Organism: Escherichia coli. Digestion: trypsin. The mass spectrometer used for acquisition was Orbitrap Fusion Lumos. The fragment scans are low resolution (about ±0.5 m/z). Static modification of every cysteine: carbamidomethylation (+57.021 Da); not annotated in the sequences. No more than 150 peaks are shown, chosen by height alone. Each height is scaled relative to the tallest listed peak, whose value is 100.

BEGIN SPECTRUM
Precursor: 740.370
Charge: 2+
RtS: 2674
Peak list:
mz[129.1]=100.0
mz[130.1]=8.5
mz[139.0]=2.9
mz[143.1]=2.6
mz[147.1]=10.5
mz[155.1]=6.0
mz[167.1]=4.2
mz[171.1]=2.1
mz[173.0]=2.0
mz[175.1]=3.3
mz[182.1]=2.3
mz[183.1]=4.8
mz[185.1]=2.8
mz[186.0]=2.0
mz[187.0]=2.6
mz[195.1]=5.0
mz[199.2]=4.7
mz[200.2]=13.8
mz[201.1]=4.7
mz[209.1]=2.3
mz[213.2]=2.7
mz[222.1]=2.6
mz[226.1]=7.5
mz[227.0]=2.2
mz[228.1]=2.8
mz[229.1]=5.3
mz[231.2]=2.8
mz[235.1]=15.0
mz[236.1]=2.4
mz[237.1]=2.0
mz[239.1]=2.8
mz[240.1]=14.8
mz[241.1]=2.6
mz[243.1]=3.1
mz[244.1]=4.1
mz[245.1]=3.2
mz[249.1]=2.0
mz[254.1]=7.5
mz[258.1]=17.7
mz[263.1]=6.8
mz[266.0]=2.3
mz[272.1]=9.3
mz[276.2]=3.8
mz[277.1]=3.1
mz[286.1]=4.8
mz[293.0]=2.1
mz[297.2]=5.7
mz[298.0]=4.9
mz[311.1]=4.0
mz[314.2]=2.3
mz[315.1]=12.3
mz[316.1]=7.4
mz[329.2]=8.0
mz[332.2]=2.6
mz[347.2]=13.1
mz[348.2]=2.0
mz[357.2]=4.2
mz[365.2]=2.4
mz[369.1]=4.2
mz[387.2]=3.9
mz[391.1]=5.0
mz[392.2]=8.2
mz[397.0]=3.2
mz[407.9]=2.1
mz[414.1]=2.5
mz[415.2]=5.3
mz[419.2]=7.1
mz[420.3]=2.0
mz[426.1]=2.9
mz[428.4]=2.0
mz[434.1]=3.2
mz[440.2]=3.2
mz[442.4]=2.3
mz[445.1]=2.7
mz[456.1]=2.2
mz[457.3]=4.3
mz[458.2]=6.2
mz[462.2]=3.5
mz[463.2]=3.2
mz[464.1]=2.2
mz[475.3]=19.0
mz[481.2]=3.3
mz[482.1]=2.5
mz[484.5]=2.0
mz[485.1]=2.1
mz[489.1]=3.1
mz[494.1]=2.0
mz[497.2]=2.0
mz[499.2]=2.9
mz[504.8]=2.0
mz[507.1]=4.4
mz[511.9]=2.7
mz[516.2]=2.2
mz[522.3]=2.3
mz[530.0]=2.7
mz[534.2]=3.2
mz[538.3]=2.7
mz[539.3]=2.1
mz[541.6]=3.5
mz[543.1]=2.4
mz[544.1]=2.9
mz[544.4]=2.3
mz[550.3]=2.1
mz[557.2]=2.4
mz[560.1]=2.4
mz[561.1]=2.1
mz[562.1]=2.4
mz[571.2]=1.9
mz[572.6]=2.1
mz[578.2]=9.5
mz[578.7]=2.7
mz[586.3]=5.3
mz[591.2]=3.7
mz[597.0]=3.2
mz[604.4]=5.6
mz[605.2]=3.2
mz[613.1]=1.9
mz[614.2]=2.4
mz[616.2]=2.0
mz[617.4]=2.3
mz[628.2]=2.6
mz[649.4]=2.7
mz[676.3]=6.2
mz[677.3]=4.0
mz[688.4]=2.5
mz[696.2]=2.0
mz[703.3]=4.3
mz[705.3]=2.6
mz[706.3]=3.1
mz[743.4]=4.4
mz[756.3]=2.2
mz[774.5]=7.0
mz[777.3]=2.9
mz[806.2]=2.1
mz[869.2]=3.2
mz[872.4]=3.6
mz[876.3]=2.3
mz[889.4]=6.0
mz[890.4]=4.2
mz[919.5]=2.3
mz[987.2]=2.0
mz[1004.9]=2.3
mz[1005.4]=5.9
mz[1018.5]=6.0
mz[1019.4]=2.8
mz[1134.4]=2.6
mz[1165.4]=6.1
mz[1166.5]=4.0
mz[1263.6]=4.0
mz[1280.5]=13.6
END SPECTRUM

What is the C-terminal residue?
The residue is lysine (K).

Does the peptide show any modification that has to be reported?
No reportable modification.

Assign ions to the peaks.
147.1: y1+ +K
276.2: y2+ +E
347.2: y3+ +A
475.3: y4+ +K
604.4: y5+ +E
703.3: y6+ +V
774.5: y7+ +A
889.4: y8+ +D
1018.5: y9+ +E
1280.5: y11+ +DF
200.2: b2+ +AK
315.1: b3+ +D
462.2: b4+ +F
591.2: b5+ +E
706.3: b6+ +D
777.3: b7+ +A
876.3: b8+ +V
1005.4: b9+ +E
129.1: y1-H2O+
258.1: y2-H2O+
586.3: y5-H2O+
872.4: y8-NH3+
1263.6: y11-NH3+
182.1: b2-H2O+
183.1: b2-NH3+
297.2: b3-H2O+
890.4: y8+ 13C
1019.4: y9+ 13C

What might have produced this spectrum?
- AKDFEDAVEKAEK - 0.99

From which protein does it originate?
Bifunctional aldehyde-alcohol dehydrogenase AdhE (adhE, P0A9Q8), residues 346 to 358.